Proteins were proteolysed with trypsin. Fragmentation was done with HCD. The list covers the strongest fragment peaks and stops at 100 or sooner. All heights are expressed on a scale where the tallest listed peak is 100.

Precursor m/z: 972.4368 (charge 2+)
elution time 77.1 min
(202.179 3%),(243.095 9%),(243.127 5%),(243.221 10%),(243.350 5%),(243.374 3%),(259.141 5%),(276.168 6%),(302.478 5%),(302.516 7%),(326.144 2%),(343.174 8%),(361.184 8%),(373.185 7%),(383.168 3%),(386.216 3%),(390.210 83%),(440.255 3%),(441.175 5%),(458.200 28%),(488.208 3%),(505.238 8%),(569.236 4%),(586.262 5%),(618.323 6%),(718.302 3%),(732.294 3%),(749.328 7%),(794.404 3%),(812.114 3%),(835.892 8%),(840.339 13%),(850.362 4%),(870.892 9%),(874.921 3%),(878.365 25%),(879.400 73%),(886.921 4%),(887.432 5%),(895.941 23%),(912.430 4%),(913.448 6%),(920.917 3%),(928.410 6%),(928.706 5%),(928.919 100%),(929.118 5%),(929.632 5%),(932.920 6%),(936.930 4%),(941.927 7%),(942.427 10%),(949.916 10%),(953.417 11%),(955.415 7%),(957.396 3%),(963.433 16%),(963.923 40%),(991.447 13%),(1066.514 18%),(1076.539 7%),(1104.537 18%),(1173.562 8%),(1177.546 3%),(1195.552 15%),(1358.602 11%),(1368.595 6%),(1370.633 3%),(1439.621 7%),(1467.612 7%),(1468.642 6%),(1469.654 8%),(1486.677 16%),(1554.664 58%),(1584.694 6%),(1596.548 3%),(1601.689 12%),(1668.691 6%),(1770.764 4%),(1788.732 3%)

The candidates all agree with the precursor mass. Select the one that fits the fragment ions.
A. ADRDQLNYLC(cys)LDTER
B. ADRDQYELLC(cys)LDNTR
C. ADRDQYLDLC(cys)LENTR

B = ADRDQYELLC(cys)LDNTR. b and y ions matched to peaks: 8 for A, 23 for B and 14 for C.

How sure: fairly high
Fragment annotation: 276.168: y2, 390.210: y3, 505.238: y4, 618.323: y5, 840.339: y6, 953.417: y7, 1066.514: y8, 1195.552: y9, 1358.602: y10, 1486.677: y11, 1601.689: y12, 879.400: y13 2+, 936.930: y14 2+, 343.174: b3, 458.200: b4, 586.262: b5, 749.328: b6, 878.365: b7, 991.447: b8, 1104.537: b9, 1439.621: b11, 1554.664: b12, 1668.691: b13, 259.141: y2-NH3, 373.185: y3-NH3, 488.208: y4-NH3, 1177.546: y9-H2O, 1468.642: y11-H2O, 1469.654: y11-NH3, 1584.694: y12-NH3, 870.892: y13-NH3 2+, 928.410: y14-NH3 2+, 326.144: b3-NH3, 441.175: b4-NH3, 569.236: b5-NH3, 732.294: b6-NH3, 1076.539: a9, 963.433: precursor-H2O 2+, 963.923: precursor-NH3 2+